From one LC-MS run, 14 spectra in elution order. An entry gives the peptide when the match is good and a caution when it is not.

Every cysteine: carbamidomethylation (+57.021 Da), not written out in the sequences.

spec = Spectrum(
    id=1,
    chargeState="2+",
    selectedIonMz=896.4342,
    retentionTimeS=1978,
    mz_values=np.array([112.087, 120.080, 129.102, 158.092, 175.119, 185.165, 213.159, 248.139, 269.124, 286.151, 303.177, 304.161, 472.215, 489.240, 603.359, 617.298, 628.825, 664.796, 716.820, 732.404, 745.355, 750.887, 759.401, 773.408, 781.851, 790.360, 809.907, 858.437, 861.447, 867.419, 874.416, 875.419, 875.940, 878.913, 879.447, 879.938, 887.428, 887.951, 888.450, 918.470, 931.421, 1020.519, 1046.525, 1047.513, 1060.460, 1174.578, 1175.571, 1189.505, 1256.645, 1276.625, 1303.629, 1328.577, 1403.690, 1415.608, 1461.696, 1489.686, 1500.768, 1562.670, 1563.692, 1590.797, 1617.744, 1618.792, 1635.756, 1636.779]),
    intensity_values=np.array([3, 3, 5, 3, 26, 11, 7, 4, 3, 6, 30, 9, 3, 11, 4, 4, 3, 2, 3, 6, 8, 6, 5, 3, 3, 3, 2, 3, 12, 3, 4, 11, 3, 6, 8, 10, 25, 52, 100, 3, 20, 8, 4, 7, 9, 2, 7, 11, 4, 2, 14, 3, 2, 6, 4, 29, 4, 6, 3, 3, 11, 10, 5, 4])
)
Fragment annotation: 175.119 [y1+]; 303.177 [y2+]; 489.240 [y4+]; 617.298 [y5+]; 745.355 [y6+]; 931.421 [y8+]; 1060.460 [y9+]; 1189.505 [y10+]; 716.820 [y12++]; 790.360 [y13++]; 213.159 [b2+]; 603.359 [b5+]; 732.404 [b6+]; 861.447 [b7+]; 918.470 [b8+]; 1047.513 [b9+]; 1175.571 [b10+]; 1303.629 [b11+]; 1489.686 [b13+]; 1617.744 [b14+]; 158.092 [y1-NH3+]; 286.151 [y2-NH3+]; 472.215 [y4-NH3+]; 1328.577 [y11-NH3+]; 664.796 [y11-NH3++]; 1415.608 [y12-NH3+]; 1562.670 [y13-NH3+]; 781.851 [y13-NH3++]; 185.165 [a2+]; 1461.696 [a13+]; 887.428 [p-H2O++]; 112.087 [imm R-NH3]; 120.080 [imm F]
Best candidate: VLFSREEGQ[+0.9840]QQGEQR
Conf.: medium, 80%
Other contenders: VLFSREEGQQ[+0.9840]QGEQR (very low, 15%)
The site of the modification is ambiguous.

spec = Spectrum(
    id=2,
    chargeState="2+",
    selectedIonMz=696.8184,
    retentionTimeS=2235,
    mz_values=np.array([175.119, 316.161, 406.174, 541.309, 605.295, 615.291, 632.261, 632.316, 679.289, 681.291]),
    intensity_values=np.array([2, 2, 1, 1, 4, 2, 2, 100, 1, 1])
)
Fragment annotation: -
Best candidate: no reliable match

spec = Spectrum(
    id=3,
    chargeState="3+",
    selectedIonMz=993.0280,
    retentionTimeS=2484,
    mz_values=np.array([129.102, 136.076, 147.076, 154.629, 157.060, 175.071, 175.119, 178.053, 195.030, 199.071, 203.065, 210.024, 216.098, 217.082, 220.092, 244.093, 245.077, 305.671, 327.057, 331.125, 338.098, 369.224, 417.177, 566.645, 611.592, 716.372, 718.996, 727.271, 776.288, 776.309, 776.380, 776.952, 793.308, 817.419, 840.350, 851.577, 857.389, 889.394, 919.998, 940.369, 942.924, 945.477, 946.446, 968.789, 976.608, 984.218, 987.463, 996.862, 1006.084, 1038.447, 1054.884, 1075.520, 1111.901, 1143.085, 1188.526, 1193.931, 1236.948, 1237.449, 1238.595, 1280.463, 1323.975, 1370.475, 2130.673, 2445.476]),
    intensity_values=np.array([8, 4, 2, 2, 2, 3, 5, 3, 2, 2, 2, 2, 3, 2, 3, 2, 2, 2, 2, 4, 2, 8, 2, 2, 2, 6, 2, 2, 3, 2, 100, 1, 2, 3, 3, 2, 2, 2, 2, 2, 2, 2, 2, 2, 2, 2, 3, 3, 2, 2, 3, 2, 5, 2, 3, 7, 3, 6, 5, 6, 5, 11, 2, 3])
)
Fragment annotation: 175.119 [y1+]; 1370.475 [y10+]; 793.308 [y12++]; 996.862 [y15++]; 1111.901 [y17++]; 1236.948 [y19++]; 1323.975 [y21++]; 203.065 [b2+]; 331.125 [b3+]; 1280.463 [b21++]; 175.071 [a2+]; 136.076 [imm Y]; 1237.449 [y19++ 13C]
Best candidate: SDQSSSYDDDEYSKPCCDLCM[+15.9949]CT[-18.0106]R
Conf.: very low, 20%
Other contenders: SDQSSSYDDDEYSKPCCD[-18.0106]LCM[+15.9949]CTR (very low, 10%)
The site of the modification is ambiguous.

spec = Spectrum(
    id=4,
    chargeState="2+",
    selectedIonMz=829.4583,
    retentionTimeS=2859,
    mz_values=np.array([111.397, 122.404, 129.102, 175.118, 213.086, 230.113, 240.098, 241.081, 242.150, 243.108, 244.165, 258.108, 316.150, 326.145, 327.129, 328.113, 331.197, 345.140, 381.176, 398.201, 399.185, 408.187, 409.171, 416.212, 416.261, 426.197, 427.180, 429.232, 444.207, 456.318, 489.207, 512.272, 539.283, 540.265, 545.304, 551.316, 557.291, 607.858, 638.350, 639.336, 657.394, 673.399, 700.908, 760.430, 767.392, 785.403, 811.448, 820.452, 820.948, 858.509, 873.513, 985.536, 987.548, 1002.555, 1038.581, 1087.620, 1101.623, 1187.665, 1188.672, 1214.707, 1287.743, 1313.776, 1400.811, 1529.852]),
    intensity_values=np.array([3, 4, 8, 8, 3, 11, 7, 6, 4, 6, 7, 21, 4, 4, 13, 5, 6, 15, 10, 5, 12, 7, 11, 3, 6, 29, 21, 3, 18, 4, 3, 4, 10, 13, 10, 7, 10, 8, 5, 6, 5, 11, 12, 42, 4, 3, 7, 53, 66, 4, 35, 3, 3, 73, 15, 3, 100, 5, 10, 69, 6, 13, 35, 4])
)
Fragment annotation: 175.118 [y1+]; 416.261 [y3+]; 545.304 [y4+]; 673.399 [y5+]; 760.430 [y6+]; 873.513 [y7+]; 1002.555 [y8+]; 1101.623 [y9+]; 551.316 [y9++]; 1214.707 [y10+]; 607.858 [y10++]; 1313.776 [y11+]; 657.394 [y11++]; 1400.811 [y12+]; 700.908 [y12++]; 1529.852 [y13+]; 258.108 [b2+]; 345.140 [b3+]; 444.207 [b4+]; 557.291 [b5+]; 785.403 [b7+]; 240.098 [b2-H2O+]; 241.081 [b2-NH3+]; 327.129 [b3-H2O+]; 328.113 [b3-NH3+]; 426.197 [b4-H2O+]; 427.180 [b4-NH3+]; 539.283 [b5-H2O+]; 540.265 [b5-NH3+]; 638.350 [b6-H2O+]; 639.336 [b6-NH3+]; 767.392 [b7-H2O+]; 230.113 [a2+]; 416.212 [a4+]; 820.452 [p-H2O++]; 820.948 [p-NH3++]; 242.150 [internal QI]; 316.150 [internal ESV]; 429.232 [internal ESVI]
Best candidate: QESVIVEISKEQIR
Conf.: high, 99%
Other contenders: none found
Precursor error: -1.6 ppm | Residues whose order the peaks leave open: Q12-I13

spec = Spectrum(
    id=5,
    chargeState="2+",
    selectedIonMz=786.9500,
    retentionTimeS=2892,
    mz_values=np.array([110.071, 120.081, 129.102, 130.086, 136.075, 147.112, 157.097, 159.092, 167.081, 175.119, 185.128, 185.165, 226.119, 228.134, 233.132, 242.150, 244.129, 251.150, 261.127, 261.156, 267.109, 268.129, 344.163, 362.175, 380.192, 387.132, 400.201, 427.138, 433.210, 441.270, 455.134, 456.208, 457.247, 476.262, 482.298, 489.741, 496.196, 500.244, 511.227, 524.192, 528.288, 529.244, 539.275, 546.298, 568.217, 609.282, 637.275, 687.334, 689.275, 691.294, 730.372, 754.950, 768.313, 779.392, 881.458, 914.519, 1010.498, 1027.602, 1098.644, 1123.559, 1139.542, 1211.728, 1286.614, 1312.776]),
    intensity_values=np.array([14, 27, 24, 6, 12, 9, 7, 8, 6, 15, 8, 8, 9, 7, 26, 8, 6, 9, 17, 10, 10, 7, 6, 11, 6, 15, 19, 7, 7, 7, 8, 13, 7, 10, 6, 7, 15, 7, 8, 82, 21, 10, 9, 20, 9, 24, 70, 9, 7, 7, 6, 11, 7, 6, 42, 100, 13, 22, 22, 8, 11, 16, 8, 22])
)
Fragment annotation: 476.262 [y4+]; 914.519 [y8+]; 1027.602 [y9+]; 1098.644 [y10+]; 1211.728 [y11+]; 1312.776 [y12+]; 261.127 [b2+]; 362.175 [b3+]; 546.298 [b5+]; 344.163 [b3-H2O+]; 457.247 [b4-H2O+]; 482.298 [b5-CH4SO+]; 528.288 [b5-H2O+]; 233.132 [a2+]; 754.950 [p-CH4SO++]; 120.081 [imm F]
Best candidate: M[+15.9949]ITLAIPVNKPGRF
Conf.: fairly high, 90%
Other contenders: none found
Precursor error: -0.2 ppm | Residues whose order the peaks leave open: M1-I2, P7-K10, P11-F14

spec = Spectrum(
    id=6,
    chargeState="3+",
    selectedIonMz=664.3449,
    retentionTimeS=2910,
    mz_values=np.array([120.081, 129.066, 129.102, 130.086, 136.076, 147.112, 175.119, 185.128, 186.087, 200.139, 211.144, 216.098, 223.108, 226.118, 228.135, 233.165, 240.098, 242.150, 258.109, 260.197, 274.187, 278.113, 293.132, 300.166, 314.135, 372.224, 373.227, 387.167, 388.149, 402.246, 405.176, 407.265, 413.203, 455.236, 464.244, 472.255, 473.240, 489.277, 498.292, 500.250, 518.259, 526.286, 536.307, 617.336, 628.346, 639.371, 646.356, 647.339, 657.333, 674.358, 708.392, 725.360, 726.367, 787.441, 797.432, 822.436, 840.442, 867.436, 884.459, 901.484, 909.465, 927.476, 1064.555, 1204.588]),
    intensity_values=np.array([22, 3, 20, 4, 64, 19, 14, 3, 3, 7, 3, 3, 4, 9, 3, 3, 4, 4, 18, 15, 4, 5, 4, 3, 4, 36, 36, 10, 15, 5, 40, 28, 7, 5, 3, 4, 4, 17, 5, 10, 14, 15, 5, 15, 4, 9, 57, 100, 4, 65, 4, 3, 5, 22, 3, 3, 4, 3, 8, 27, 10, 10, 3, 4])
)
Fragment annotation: 175.119 [y1+]; 274.187 [y2+]; 402.246 [y3+]; 489.277 [y4+]; 617.336 [y5+]; 674.358 [y6+]; 787.441 [y7+]; 901.484 [y8+]; 1064.555 [y9+]; 211.144 [b2+]; 526.286 [b5+]; 639.371 [b6+]; 840.442 [b8+]; 927.476 [b9+]; 1204.588 [b11+]; 472.255 [y4-NH3+]; 300.166 [y5-H2O++]; 657.333 [y6-NH3+]; 884.459 [y8-NH3+]; 708.392 [b7-H2O+]; 822.436 [b8-H2O+]; 909.465 [b9-H2O+]; 498.292 [a5+]; 314.135 [internal PSE]; 413.203 [internal PSEV]; 136.076 [imm Y]
Best candidate: IPSEVLSNSYNLGQSQVR
Conf.: high, 99%
Other contenders: none found
Precursor error: +0.5 ppm | Residues whose order the peaks leave open: I1-P2, S3-V5, S7-N8

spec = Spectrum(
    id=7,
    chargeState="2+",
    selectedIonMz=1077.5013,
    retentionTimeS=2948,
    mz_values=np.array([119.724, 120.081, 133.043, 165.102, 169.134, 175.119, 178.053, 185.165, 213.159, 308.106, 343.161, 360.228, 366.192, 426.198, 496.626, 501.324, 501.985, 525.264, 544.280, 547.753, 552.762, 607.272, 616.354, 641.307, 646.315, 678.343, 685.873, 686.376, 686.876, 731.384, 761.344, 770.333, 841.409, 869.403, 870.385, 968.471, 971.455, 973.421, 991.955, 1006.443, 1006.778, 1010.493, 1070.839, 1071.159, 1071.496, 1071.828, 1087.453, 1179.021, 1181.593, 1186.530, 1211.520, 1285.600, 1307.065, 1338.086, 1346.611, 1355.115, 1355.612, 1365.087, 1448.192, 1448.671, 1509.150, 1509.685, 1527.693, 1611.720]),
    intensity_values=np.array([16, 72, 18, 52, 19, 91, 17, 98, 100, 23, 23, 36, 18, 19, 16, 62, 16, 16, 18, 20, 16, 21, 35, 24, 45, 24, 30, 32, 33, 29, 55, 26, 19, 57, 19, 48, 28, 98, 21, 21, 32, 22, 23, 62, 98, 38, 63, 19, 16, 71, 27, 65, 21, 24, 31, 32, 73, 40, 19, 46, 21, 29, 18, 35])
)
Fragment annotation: 175.119 [y1+]; 646.315 [y5+]; 761.344 [y6+]; 973.421 [y8+]; 1087.453 [y9+]; 1186.530 [y10+]; 1285.600 [y11+]; 1448.671 [y12+]; 1611.720 [y13+]; 869.403 [b8+]; 968.471 [b9+]; 1181.593 [b11+]; 525.264 [b6-H2O+]; 169.134 [a2+]; 841.409 [a8+]; 343.161 [internal PSGT]; 426.198 [internal VNPD]; 607.272 [internal PSGTTY]
Best candidate: VPSGTTYYVVNPDN[+0.9840]N[+0.9840]ENLR
Conf.: medium, 75%
Other contenders: VPSGTTYYVVNPDN[+0.9840]NEN[+0.9840]LR (very low, 20%)
The site of the modification is ambiguous.

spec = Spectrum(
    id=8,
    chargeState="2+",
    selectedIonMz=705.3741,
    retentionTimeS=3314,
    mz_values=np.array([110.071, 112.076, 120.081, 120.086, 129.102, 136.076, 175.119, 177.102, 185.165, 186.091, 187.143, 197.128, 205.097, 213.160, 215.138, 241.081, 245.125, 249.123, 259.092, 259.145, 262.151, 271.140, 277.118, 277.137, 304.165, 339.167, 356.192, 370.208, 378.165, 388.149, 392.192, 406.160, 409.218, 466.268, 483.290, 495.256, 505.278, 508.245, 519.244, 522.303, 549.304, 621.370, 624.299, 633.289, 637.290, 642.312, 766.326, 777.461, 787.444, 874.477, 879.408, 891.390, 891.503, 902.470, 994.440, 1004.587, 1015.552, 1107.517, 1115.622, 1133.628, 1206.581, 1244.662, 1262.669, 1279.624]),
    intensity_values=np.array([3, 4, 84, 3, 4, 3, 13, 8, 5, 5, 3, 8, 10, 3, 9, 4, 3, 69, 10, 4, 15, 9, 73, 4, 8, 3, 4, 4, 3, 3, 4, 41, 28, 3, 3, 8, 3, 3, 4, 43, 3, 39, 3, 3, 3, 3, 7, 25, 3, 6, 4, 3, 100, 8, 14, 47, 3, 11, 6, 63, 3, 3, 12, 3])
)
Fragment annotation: 175.119 [y1+]; 262.151 [y2+]; 409.218 [y3+]; 522.303 [y4+]; 621.370 [y5+]; 777.461 [y6+]; 891.503 [y7+]; 1004.587 [y8+]; 1133.628 [y9+]; 1262.669 [y10+]; 277.118 [b2+]; 406.160 [b3+]; 519.244 [b4+]; 633.289 [b5+]; 245.125 [y2-NH3+]; 392.192 [y3-NH3+]; 505.278 [y4-NH3+]; 874.477 [y7-NH3+]; 1115.622 [y9-H2O+]; 1244.662 [y10-H2O+]; 388.149 [b3-H2O+]; 249.123 [a2+]; 378.165 [a3+]; 185.165 [internal VL-CO]; 213.160 [internal VL]; 241.081 [internal EE-H2O]; 259.092 [internal EE]; 271.140 [internal NK[+27.9949]]; 370.208 [internal NK[+27.9949]V]; 483.290 [internal INK[+27.9949]V]; 120.081 [imm F]
Best candidate: FEEINK[+27.9949]VLFSR
Conf.: fairly high, 90%
Other contenders: none found
Precursor error: -1.0 ppm | Residues whose order the peaks leave open: none

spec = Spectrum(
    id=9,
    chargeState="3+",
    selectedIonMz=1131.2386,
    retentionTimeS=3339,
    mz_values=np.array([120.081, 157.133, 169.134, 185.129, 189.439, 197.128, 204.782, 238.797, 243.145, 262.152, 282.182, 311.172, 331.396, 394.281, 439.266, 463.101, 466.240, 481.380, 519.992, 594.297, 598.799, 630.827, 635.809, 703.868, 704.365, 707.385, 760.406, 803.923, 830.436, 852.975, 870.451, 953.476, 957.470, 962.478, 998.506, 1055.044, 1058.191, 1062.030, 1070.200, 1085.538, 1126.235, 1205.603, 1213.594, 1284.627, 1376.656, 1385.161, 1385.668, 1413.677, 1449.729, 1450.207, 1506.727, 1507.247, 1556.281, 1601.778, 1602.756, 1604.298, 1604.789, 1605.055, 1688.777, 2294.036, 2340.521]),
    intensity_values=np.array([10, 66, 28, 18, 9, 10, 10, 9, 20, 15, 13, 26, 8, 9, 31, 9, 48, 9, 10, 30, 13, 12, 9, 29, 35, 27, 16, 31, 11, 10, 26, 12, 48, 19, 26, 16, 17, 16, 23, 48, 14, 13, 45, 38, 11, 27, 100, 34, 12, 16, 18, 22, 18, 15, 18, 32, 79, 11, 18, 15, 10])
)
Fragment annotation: 262.152 [y2+]; 466.240 [y4+]; 594.297 [y5+]; 707.385 [y6+]; 870.451 [y7+]; 957.470 [y8+]; 1085.538 [y9+]; 1213.594 [y10+]; 1284.627 [y11+]; 1413.677 [y12+]; 1601.778 [y14+]; 1688.777 [y15+]; 1385.161 [y24++]; 1604.298 [y28++]; 185.129 [b2+]; 282.182 [b3+]; 598.799 [y10-NH3++]; 2294.036 [y20-H2O+]; 1376.656 [y24-NH3++]; 157.133 [a2+]; 169.134 [internal PV-CO]; 197.128 [internal PV]; 243.145 [internal NK]; 311.172 [internal PVN]; 439.266 [internal PVNK]; 120.081 [imm F]; 1604.789 [y28++ 13C]
Best candidate: AIPVNKPGRFESFFLSSTEAQQSYLQGFSR
Conf.: high, 99%
Other contenders: none found
Precursor error: -1.7 ppm | Residues whose order the peaks leave open: A1-I2, V4-K6, P7-L15, S17-T18, G27-F28, S29-R30

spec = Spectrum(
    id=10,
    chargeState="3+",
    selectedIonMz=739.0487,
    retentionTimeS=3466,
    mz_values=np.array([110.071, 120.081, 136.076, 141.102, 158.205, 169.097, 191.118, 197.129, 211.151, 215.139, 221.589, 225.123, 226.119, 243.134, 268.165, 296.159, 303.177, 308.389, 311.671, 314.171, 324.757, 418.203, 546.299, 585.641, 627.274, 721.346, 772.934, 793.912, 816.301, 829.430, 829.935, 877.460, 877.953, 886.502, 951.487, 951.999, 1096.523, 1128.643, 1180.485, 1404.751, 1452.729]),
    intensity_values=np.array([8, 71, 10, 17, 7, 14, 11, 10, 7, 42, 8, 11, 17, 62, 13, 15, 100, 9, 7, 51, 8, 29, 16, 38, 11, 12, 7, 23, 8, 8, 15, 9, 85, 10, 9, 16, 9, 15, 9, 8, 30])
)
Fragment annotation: 303.177 [y2+]; 418.203 [y3+]; 546.299 [y4+]; 886.502 [y7+]; 1128.643 [y9+]; 793.912 [y14++]; 829.430 [y15++]; 877.953 [y16++]; 951.487 [y17++]; 243.134 [b2+]; 314.171 [b3+]; 225.123 [b2-H2O+]; 296.159 [b3-H2O+]; 215.139 [a2+]; 141.102 [internal PA-CO]; 169.097 [internal PA]; 226.119 [internal PAG]; 120.081 [imm F]; 829.935 [y15++ 13C]
Best candidate: ELAFPAGSAQDIENLIKN[+0.9840]QR
Conf.: high, 98%
Other contenders: none found
Precursor error: -1.7 ppm | Residues whose order the peaks leave open: E1-L2, G7-D11, I12-E13, N14-I16, Q19-R20

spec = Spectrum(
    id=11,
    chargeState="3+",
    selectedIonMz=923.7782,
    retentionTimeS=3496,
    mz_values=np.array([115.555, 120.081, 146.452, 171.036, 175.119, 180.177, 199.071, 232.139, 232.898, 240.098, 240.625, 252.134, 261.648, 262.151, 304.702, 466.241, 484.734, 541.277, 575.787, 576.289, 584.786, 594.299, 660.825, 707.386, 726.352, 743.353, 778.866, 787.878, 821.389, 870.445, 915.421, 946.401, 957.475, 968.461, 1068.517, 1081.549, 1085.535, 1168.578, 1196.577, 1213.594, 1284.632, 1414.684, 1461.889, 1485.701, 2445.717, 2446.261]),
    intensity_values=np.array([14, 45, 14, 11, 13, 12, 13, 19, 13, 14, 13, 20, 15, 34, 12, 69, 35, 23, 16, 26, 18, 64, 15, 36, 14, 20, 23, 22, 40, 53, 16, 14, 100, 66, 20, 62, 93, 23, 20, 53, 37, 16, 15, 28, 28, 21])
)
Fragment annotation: 175.119 [y1+]; 262.151 [y2+]; 466.241 [y4+]; 594.299 [y5+]; 707.386 [y6+]; 870.445 [y7+]; 957.475 [y8+]; 1085.535 [y9+]; 1213.594 [y10+]; 1284.632 [y11+]; 821.389 [b7+]; 968.461 [b8+]; 484.734 [b8++]; 1081.549 [b9+]; 541.277 [b9++]; 1168.578 [b10+]; 584.786 [b10++]; 1485.701 [b13+]; 743.353 [b13++]; 778.866 [b14++]; 576.289 [y5-H2O+]; 1068.517 [y9-NH3+]; 1196.577 [y10-NH3+]; 575.787 [b10-H2O++]; 120.081 [imm F]
Best candidate: PGRFESFFLSSTEAQQSYLQGFSR
Conf.: high, 99%
Other contenders: none found
Precursor error: -2.4 ppm | Residues whose order the peaks leave open: P1-F7, S11-E13, G21-F22

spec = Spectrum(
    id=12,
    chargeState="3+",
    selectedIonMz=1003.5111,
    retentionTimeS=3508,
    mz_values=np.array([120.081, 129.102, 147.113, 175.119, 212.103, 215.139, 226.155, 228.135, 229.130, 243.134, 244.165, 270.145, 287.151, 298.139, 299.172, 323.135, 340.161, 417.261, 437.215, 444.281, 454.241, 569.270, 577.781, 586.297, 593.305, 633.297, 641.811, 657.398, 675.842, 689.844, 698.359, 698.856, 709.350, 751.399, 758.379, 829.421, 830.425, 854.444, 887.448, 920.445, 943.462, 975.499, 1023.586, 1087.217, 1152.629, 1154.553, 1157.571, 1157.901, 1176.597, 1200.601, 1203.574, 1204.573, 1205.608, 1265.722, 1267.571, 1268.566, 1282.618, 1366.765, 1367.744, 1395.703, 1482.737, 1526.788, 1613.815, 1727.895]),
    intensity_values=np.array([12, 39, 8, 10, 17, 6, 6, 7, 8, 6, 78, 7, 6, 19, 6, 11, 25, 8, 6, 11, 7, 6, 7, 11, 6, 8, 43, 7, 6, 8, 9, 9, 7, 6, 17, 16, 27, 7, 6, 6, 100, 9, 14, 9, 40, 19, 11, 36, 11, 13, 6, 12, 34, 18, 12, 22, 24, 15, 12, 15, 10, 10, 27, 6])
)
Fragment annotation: 147.113 [y1+]; 244.165 [y2+]; 444.281 [y4+]; 657.398 [y6+]; 1023.586 [y10+]; 1152.629 [y11+]; 1265.722 [y12+]; 1366.765 [y13+]; 1526.788 [y14+]; 1613.815 [y15+]; 417.261 [b3+]; 758.379 [b6+]; 829.421 [b7+]; 943.462 [b8+]; 1154.553 [b10+]; 577.781 [b10++]; 1282.618 [b11+]; 641.811 [b11++]; 1395.703 [b12+]; 698.359 [b12++]; 1482.737 [b13+]; 129.102 [y1-H2O+]; 226.155 [y2-H2O+]; 287.151 [b2-NH3+]; 569.270 [b10-NH3++]; 633.297 [b11-NH3++]; 689.844 [b12-NH3++]; 920.445 [b16-NH3++]; 212.103 [internal NP]; 215.139 [internal TL]; 228.135 [internal LN]; 243.134 [internal LE]; 340.161 [internal PNQ]; 120.081 [imm F]; 698.856 [b12++ 13C]
Best candidate: FRLPEDANPNQISCTLEN[-17.0265]GVLNVTVPK
Conf.: medium, 65%
Other contenders: none found

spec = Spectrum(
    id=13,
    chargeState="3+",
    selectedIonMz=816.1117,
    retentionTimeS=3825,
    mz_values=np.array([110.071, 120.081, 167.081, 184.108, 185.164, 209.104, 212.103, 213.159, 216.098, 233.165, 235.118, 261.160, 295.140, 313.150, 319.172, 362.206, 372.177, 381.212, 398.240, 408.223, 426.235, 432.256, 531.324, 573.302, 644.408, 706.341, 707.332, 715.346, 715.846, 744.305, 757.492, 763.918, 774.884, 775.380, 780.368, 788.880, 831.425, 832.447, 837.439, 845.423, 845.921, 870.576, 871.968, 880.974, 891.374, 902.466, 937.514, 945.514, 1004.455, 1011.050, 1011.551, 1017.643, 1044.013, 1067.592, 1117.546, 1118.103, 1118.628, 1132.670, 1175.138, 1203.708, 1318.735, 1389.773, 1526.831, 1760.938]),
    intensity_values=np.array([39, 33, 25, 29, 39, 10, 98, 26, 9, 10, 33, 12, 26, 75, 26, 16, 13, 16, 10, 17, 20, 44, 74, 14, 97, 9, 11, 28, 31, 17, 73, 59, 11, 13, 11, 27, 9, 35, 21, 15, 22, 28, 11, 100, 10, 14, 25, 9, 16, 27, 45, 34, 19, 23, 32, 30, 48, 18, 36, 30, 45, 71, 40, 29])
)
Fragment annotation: 319.172 [y3+]; 432.256 [y4+]; 531.324 [y5+]; 644.408 [y6+]; 757.492 [y7+]; 870.576 [y8+]; 1017.643 [y9+]; 1132.670 [y10+]; 1203.708 [y11+]; 1318.735 [y12+]; 1389.773 [y13+]; 1526.831 [y14+]; 763.918 [y14++]; 832.447 [y15++]; 1760.938 [y16+]; 880.974 [y16++]; 937.514 [y17++]; 1011.050 [y18++]; 1067.592 [y19++]; 1175.138 [y21++]; 212.103 [b2+]; 313.150 [b3+]; 426.235 [b4+]; 573.302 [b5+]; 715.346 [b13++]; 788.880 [b14++]; 845.423 [b15++]; 871.968 [y16-H2O++]; 295.140 [b3-H2O+]; 408.223 [b4-H2O+]; 706.341 [b13-H2O++]; 780.368 [b14-NH3++]; 184.108 [a2+]; 398.240 [a4+]; 185.164 [internal LV-CO]; 209.104 [internal HA]; 213.159 [internal LV]; 216.098 [internal NT]; 233.165 [internal LF-CO]; 235.118 [internal PH]; 261.160 [internal LF]; 362.206 [internal TLF]; 372.177 [internal PHH]; 110.071 [imm H]; 120.081 [imm F]; 715.846 [b13++ 13C]; 845.921 [b15++ 13C]; 1011.551 [y18++ 13C]
Best candidate: PNTLFLPHHADADFLLLVLSGR
Conf.: high, 99%
Other contenders: none found
Precursor error: -1.5 ppm | Residues whose order the peaks leave open: S20-R22

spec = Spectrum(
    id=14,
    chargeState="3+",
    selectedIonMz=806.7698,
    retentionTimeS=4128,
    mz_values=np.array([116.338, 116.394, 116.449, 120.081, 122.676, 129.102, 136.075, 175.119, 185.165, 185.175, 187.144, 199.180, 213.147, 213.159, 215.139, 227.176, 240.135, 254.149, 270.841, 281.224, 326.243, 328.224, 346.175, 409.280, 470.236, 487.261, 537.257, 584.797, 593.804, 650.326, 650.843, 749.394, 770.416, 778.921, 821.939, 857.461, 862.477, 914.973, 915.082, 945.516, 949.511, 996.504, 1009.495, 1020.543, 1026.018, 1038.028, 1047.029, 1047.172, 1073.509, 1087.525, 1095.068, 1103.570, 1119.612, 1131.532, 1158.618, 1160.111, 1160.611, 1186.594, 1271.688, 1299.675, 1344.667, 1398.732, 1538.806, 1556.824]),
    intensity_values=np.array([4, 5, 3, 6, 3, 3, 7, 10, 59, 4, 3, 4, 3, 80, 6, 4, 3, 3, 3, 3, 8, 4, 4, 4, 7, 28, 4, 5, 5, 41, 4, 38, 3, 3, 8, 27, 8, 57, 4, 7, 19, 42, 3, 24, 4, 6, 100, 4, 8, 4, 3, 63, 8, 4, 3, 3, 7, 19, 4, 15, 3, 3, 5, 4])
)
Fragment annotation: -
Best candidate: no confident match

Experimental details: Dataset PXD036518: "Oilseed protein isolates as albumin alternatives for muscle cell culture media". Sample details: organism: Glycine max; material: soybean protein isolate; extract: alkaline extraction, acid precipitation, soluble at pH 7.2, ultrafiltration 3 kDa. The peptides result from digestion with trypsin. These are HCD spectra acquired on Orbitrap Exploris 480.